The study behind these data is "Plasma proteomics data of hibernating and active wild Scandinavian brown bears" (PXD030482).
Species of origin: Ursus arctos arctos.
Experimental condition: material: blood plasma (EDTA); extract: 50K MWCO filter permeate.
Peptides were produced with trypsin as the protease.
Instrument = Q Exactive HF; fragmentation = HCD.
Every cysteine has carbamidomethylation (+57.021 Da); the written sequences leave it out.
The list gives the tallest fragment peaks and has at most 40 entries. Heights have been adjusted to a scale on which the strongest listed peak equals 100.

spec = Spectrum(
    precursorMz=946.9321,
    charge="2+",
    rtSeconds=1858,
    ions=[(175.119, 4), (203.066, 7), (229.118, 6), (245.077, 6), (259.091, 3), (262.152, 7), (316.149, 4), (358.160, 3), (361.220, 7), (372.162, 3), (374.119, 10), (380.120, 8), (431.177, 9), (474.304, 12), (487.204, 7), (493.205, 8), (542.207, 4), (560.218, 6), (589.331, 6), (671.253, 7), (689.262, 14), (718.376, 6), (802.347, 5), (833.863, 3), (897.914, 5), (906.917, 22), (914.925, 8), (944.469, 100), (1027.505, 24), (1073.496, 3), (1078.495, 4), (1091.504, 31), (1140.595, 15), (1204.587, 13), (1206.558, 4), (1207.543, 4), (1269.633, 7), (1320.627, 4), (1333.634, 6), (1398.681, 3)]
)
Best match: SDLDEEIM[+15.9949]PEEDIVSR (prob. 90%)
Modified residues: oxidation on M8; Chemical formula: C77H125N19O34S; Intensity explained: 84%; Bond coverage: 13 of 15; Measured neutral mass: 1891.850 Da
Labelled peaks: 175.119 -> y1 | 203.066 -> b2 | 229.118 -> int. DL | 245.077 -> int. DE | 259.091 -> int. EE | 262.152 -> y2 | 316.149 -> b3 | 358.160 -> int. LDE | 361.220 -> y3 | 374.119 -> int. DEE | 431.177 -> b4 | 474.304 -> y4 | 487.204 -> int. LDEE | 542.207 -> b5-H2O | 560.218 -> b5 | 589.331 -> y5 | 671.253 -> b6-H2O | 689.262 -> b6 | 718.376 -> y6 | 802.347 -> b7 | 914.925 -> p-CH4SO++ | 944.469 -> y8 | 1027.505 -> y9-CH4SO | 1073.496 -> y9-H2O | 1091.504 -> y9 | 1140.595 -> y10-CH4SO | 1204.587 -> y10 | 1269.633 -> y11-CH4SO | 1333.634 -> y11 | 1398.681 -> y12-CH4SO